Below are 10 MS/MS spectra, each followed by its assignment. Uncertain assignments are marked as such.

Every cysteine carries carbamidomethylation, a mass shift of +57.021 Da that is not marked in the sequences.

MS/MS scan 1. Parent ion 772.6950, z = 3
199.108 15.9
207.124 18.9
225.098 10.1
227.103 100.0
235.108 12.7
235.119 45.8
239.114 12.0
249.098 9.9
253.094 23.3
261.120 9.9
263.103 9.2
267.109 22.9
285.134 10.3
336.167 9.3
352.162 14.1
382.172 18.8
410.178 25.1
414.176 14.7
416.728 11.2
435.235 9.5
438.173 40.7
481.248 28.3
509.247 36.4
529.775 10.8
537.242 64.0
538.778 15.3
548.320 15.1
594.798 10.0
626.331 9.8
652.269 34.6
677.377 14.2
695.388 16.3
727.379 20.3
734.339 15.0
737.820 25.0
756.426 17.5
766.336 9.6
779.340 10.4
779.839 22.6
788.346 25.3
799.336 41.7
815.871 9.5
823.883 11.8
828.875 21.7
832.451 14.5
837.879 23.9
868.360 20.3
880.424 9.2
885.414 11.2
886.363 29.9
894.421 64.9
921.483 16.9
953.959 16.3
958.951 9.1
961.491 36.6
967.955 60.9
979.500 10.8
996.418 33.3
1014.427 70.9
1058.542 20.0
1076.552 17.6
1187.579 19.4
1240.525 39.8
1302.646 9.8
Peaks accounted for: [(382.172, "y3+ +HEP"), (979.500, "y8+"), (1076.552, "y9+ +P"), (538.778, "y9++"), (1302.646, "y11+ +PE"), (438.173, "b4+"), (537.242, "b5+ +V"), (652.269, "b6+ +D"), (799.336, "b7+ +F"), (886.363, "b8+ +S"), (1014.427, "b9+ +Q"), (1240.525, "b11+ +PE"), (737.820, "b13++ +PH"), (788.346, "b14++ +T"), (837.879, "b15++ +V"), (894.421, "b16++ +L"), (967.955, "b17++ +F"), (227.103, "y2-H2O+"), (961.491, "y8-H2O+"), (481.248, "y8-H2O++"), (1058.542, "y9-H2O+"), (529.775, "y9-H2O++"), (1187.579, "y10-H2O+"), (868.360, "b8-H2O+"), (996.418, "b9-H2O+"), (779.340, "b14-H2O++"), (828.875, "b15-H2O++"), (885.414, "b16-H2O++"), (958.951, "b17-H2O++"), (410.178, "a4+"), (509.247, "a5+"), (207.124, "int. PH-CO"), (225.098, "int. DH-CO"), (235.108, "int. FS"), (235.119, "int. PH"), (239.114, "int. HT"), (249.098, "int. HE-H2O"), (253.094, "int. DH"), (263.103, "int. DF"), (267.109, "int. HE"), (285.134, "int. FH"), (336.167, "int. PHT"), (352.162, "int. DHV"), (414.176, "int. FHE"), (435.235, "int. PHTV"), (548.320, "int. PHTVL"), (695.388, "int. PHTVLF")]
Possible sequences: {"GQDHVDFSQPEPHTVLFHEP": "almost certain, 99%"}
Elemental formula: C104H146N28O33 | Mass error: +1.1 ppm | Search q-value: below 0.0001 | Protein's organism: Mus musculus | Observed mass: 2315.063 Da

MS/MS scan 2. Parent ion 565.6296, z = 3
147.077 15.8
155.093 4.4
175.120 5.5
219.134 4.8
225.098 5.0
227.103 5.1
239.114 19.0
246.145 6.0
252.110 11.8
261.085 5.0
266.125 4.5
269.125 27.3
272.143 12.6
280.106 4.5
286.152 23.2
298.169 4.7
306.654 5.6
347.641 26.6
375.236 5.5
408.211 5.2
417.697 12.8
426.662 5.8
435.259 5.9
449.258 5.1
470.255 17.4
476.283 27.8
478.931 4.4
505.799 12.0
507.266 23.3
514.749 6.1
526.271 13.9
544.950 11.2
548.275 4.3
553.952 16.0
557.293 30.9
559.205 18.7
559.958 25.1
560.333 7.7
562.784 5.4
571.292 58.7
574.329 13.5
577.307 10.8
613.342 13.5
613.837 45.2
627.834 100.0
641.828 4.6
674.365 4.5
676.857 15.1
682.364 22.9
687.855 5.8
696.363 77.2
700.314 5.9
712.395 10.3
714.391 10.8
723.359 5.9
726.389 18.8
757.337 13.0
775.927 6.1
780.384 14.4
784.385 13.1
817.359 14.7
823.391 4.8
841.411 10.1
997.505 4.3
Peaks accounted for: [(175.120, "y1+ +R"), (682.364, "y5+"), (571.292, "b5+"), (286.152, "b5++"), (507.266, "b9++"), (627.834, "b11++ +QI"), (696.363, "b12++ +H"), (687.855, "b12-NH3++"), (559.958, "p-NH3+++")]
Possible sequences: {"KAFSHQSNLQIHER": "more likely than not, 80%"}
Observed mass: 1693.867 Da

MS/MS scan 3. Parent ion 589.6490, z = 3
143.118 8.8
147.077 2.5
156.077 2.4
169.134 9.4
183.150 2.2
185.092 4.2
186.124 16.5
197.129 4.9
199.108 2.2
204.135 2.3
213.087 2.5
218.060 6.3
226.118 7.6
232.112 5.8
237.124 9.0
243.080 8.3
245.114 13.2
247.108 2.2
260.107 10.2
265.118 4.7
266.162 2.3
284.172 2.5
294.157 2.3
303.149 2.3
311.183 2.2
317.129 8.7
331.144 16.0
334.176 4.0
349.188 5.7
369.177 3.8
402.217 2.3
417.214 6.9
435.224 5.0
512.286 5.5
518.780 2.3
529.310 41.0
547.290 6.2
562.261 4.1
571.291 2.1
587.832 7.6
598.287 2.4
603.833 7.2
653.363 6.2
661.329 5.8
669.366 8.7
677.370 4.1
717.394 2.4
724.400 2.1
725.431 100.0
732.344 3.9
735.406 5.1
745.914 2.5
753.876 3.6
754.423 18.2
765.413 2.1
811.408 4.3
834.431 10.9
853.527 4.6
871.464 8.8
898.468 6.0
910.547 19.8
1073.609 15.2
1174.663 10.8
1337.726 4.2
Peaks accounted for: [(529.310, "y5+"), (725.431, "y7+ +PV"), (853.527, "y8+ +K"), (910.547, "y9+ +G"), (1073.609, "y10+ +Y"), (1174.663, "y11+ +T"), (587.832, "y11++"), (1337.726, "y12+ +Y"), (669.366, "y12++"), (754.423, "y14++ +GL"), (834.431, "y15++ +C"), (260.107, "b2+ +VC"), (317.129, "b3+ +G"), (512.286, "y5-NH3+"), (717.394, "y13-NH3++"), (232.112, "a2+"), (169.134, "int. PV-CO"), (186.124, "int. GK"), (197.129, "int. PV"), (218.060, "int. CG"), (237.124, "int. YT-CO"), (247.108, "int. YT-H2O"), (265.118, "int. YT"), (311.183, "int. PGR"), (331.144, "int. CGL"), (334.176, "int. GLY"), (349.188, "int. YGK"), (435.224, "int. GLYT")]
Possible sequences: {"VCGLYTYGKPVPGRVT": "almost certain, 99%"}
Elemental formula: C80H127N21O22S | Mass error: +3.8 ppm | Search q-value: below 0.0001 | Protein's organism: Bos taurus | Observed mass: 1765.925 Da

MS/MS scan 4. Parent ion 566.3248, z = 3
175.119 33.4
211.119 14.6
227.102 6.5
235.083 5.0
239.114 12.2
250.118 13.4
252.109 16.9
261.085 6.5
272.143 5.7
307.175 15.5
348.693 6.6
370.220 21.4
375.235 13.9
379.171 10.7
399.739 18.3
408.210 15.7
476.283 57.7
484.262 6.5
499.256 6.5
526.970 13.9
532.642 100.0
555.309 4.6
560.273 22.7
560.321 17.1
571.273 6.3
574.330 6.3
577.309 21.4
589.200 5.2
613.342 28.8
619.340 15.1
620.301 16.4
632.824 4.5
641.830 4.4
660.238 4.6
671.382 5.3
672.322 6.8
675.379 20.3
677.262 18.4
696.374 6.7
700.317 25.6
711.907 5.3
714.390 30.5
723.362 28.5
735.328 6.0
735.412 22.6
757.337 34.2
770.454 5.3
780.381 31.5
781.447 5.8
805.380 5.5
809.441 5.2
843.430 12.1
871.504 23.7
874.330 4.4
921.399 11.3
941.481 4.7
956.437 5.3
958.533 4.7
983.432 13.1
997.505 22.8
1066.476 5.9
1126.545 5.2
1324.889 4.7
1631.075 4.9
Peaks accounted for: [(574.330, "y5+"), (675.379, "y6+ +T"), (871.504, "y8+ +PV"), (958.533, "y9+ +S"), (671.382, "y12++ +QVR"), (735.412, "y13++ +Q"), (484.262, "b4+"), (370.220, "b6++ +VR"), (619.340, "b11++"), (211.119, "b2-NH3+"), (809.441, "b7-NH3+"), (560.321, "p-H2O+++")]
Possible sequences: {"ARQQVRSPVTNIART": "almost certain, 99%"}
Elemental formula: C70H125N27O22 | Mass error: +2.0 ppm | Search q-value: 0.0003 | Protein's organism: Mus musculus | Observed mass: 1695.953 Da

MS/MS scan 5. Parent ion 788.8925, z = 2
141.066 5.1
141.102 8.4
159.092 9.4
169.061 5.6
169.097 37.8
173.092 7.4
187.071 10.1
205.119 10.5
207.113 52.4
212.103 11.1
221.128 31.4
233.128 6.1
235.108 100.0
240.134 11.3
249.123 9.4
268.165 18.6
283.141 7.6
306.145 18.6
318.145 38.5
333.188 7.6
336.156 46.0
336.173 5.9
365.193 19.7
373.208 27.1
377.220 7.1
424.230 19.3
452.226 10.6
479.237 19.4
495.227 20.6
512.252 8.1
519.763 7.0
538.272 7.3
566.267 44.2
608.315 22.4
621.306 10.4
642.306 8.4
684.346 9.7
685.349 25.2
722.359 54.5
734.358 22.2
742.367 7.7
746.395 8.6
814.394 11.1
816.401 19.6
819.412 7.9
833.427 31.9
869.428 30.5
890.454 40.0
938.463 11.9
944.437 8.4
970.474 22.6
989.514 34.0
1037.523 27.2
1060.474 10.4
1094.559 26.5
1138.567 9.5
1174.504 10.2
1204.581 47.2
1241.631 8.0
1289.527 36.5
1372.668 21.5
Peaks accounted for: [(205.119, "y2+ +VS"), (373.208, "y4+ +PA"), (938.463, "y10+"), (1094.559, "y12+ +GV"), (1241.631, "y13+ +F"), (235.108, "b2+ +YA"), (336.156, "b3+ +T"), (1204.581, "b12+"), (1372.668, "b14+ +PA"), (833.427, "y9-H2O+"), (318.145, "b3-H2O+"), (642.306, "b13-H2O++"), (207.113, "a2+"), (268.165, "int. PAV"), (283.141, "int. NPA"), (306.145, "int. TFG"), (365.193, "int. HIN")]
Possible sequences: {"YATFGVSGGHINPAVS": "highly likely, 90%"}
Elemental formula: C71H105N19O22 | Mass error: +1.5 ppm | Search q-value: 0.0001 | Protein's organism: Mus musculus | Observed mass: 1575.770 Da

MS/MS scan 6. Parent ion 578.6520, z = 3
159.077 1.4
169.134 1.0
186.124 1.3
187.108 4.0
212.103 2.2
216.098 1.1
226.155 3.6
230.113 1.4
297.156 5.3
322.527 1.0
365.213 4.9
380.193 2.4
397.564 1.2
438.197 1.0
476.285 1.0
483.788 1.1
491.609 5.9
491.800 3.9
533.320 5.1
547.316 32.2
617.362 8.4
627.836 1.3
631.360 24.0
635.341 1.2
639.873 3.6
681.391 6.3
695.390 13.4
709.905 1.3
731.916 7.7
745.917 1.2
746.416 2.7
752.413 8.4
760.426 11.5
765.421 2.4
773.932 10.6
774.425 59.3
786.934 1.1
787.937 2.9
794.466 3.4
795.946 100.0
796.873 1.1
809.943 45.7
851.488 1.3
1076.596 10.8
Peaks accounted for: [(187.108, "y2+ +AP"), (216.098, "b2+ +TN"), (547.316, "b10++"), (631.360, "b12++ +PA"), (695.390, "b13++ +Q"), (745.917, "b14++ +T"), (774.425, "b15++ +G"), (809.943, "b16++ +A"), (794.466, "b7-NH3+"), (851.488, "b8-NH3+"), (1076.596, "b10-NH3+"), (765.421, "b15-H2O++"), (159.077, "int. TG"), (212.103, "int. QT-H2O"), (230.113, "int. QT"), (297.156, "int. QPA"), (380.193, "int. GPQP")]
Possible sequences: {"TNLRRVAGPQPAQTGAP": "highly likely, 90%"}
Elemental formula: C73H124N26O23 | Mass error: +0.5 ppm | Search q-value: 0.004 | Observed mass: 1732.934 Da

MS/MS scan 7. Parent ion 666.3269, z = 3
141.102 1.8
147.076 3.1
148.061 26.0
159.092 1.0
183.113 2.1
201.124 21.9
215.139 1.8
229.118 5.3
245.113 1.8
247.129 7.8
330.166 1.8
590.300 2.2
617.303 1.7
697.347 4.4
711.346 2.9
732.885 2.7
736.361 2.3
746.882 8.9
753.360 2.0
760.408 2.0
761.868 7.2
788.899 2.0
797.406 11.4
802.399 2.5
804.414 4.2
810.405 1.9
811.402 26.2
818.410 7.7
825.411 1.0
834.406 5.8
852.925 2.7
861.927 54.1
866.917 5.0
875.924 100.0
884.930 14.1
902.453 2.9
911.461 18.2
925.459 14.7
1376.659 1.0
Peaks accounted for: [(148.061, "y1+ +E"), (247.129, "y2+ +V"), (834.406, "y14++"), (884.930, "y15++ +T"), (229.118, "b2+ +DL"), (330.166, "b3+ +T"), (590.300, "b10++"), (746.882, "b13++ +ALE"), (811.402, "b14++ +E"), (875.924, "b15++ +E"), (925.459, "b16++ +V"), (617.303, "b11-NH3++"), (802.399, "b14-H2O++"), (866.917, "b15-H2O++"), (201.124, "a2+"), (215.139, "int. LT")]
Possible sequences: {"DLTGGYRYPRALEEEVE": "highly likely, 90%"}
Elemental formula: C87H133N23O31 | Mass error: +2.5 ppm | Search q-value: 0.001 | Protein's organism: Mus musculus | Observed mass: 1995.959 Da

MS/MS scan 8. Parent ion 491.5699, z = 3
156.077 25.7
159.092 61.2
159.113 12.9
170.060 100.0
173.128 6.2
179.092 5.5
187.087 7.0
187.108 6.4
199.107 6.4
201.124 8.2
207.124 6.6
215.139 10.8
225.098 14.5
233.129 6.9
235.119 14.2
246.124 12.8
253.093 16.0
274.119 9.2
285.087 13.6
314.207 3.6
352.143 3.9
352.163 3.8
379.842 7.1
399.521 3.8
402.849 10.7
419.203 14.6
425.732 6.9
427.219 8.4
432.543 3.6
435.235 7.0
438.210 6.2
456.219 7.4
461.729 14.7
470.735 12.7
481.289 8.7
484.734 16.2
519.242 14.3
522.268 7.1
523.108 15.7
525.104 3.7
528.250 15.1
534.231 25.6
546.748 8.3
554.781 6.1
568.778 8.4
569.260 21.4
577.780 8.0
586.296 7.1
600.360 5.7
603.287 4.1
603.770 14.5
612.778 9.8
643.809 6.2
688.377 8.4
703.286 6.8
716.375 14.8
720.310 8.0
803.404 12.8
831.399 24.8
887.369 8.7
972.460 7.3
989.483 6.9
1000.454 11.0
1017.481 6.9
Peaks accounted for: [(456.219, "y4+"), (586.296, "y10++"), (643.809, "y11++ +D"), (720.310, "b5+"), (1017.481, "b8+ +PSI"), (577.780, "b9++ +H"), (438.210, "y4-H2O+"), (703.286, "b5-NH3+"), (352.143, "b5-NH3++"), (887.369, "b7-NH3+"), (1000.454, "b8-NH3+"), (569.260, "b9-NH3++"), (612.778, "b10-NH3++"), (274.119, "a2+"), (989.483, "a8+"), (419.203, "int. DFR"), (435.235, "int. PSIH"), (522.268, "int. PSIHS"), (534.231, "int. DFRD"), (159.092, "imm W")]
Possible sequences: {"WDFRDPSIHSVN": "highly likely, 90%"}
Elemental formula: C66H93N19O20 | Mass error: +2.3 ppm | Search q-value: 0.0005 | Protein's organism: Mus musculus | Observed mass: 1471.688 Da

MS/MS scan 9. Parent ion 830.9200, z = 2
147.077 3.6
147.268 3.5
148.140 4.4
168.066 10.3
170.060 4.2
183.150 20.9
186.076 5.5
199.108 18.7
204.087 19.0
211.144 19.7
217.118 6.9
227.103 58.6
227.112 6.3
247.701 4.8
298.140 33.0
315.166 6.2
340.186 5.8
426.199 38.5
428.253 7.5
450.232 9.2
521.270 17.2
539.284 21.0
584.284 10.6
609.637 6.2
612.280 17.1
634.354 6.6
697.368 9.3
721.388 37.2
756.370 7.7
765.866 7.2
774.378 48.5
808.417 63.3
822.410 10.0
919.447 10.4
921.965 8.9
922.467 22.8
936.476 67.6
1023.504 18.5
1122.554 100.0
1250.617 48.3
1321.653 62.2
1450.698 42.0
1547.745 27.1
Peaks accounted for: [(450.232, "y4+"), (521.270, "y5+ +A"), (634.354, "y6+ +L"), (721.388, "y7+ +S"), (808.417, "y8+ +S"), (936.476, "y9+ +Q"), (1122.554, "y10+ +W"), (1250.617, "y11+ +Q"), (1321.653, "y12+ +A"), (1450.698, "y13+ +E"), (1547.745, "y14+ +P"), (774.378, "y14++"), (211.144, "b2+ +IP"), (340.186, "b3+ +E"), (539.284, "b5+ +AQ"), (919.447, "y9-NH3+"), (765.866, "y14-NH3++"), (183.150, "a2+"), (822.410, "p-NH3++"), (199.108, "int. PE-CO"), (227.103, "int. PE"), (298.140, "int. PEA"), (426.199, "int. PEAQ"), (612.280, "int. PEAQW")]
Possible sequences: {"IPEAQWQSSLARTSS": "almost certain, 99%"}
Elemental formula: C71H113N21O25 | Mass error: +2.3 ppm | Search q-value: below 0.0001 | Protein's organism: Mus musculus | Observed mass: 1659.825 Da

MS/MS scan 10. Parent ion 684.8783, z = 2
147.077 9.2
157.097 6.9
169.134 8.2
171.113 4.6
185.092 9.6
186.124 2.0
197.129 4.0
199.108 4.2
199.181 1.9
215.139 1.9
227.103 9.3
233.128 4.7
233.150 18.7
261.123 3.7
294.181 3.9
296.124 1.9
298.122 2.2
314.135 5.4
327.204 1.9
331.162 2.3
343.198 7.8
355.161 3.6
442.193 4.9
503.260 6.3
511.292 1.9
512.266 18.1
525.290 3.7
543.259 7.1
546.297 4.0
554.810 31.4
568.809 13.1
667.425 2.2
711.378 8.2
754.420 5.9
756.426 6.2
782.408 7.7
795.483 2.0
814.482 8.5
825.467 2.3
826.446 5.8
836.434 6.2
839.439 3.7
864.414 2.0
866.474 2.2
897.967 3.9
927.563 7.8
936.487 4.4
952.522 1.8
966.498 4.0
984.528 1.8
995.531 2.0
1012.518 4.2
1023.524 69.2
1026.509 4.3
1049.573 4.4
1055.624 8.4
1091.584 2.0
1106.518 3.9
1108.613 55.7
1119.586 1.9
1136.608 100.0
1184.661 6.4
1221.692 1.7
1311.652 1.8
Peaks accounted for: [(233.150, "y2+ +IT"), (814.482, "y8+"), (927.563, "y9+ +I"), (1055.624, "y10+ +Q"), (1184.661, "y11+ +E"), (185.092, "b2+ +SP"), (314.135, "b3+ +E"), (442.193, "b4+ +Q"), (711.378, "b6+ +IR"), (966.498, "b9+ +APS"), (1023.524, "b10+ +G"), (512.266, "b10++"), (1136.608, "b11+ +I"), (568.809, "b11++"), (215.139, "y2-H2O+"), (296.124, "b3-H2O+"), (503.260, "b10-H2O++"), (1119.586, "b11-NH3+"), (157.097, "a2+"), (995.531, "a10+"), (1108.613, "a11+"), (171.113, "int. GI"), (199.108, "int. PE-CO"), (227.103, "int. PE"), (355.161, "int. PEQ")]
Possible sequences: {"SPEQIRAPSGIIT": "almost certain, 99%"}
Elemental formula: C59H101N17O20 | Mass error: +0.9 ppm | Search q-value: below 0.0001 | Protein's organism: Mus musculus | Observed mass: 1367.742 Da

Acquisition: No protease digestion was performed before the peptides were measured. Source instrument: Q Exactive.